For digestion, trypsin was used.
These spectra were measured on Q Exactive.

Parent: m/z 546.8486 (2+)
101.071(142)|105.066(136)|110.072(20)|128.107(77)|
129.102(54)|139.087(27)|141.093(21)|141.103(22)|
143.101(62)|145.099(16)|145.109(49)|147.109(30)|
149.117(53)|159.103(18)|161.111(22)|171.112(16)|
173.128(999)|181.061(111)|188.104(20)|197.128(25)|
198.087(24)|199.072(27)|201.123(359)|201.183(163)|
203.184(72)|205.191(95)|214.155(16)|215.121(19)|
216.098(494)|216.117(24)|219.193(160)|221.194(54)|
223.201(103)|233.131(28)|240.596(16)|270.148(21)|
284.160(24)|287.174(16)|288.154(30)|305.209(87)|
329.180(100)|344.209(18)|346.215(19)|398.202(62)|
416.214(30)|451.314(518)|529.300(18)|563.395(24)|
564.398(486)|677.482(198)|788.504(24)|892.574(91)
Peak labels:
451.314 y1 +K[iTRAQ8plex]
564.398 y2 +L
677.482 y3 +L
892.574 y5 +QS
201.123 b2 +SL
329.180 b3 +Q
416.214 b4 +S
529.300 b5 +L
398.202 b4-H2O
173.128 a2
188.104 QS-CO internal
198.087 QS-H2O internal
216.098 QS internal
101.071 imm Q
305.209 cleaved tag
Best match: SLQSLLK[iTRAQ8plex] (very likely, 95%)
Chemical formula: C42[13C]7H89N12[15N]O14; Monoisotopic mass: 1091.6857 Da; Precursor mass error: -2.8 ppm; Cleavages seen: 5 of 6; Precursor neutral mass: 1091.683 Da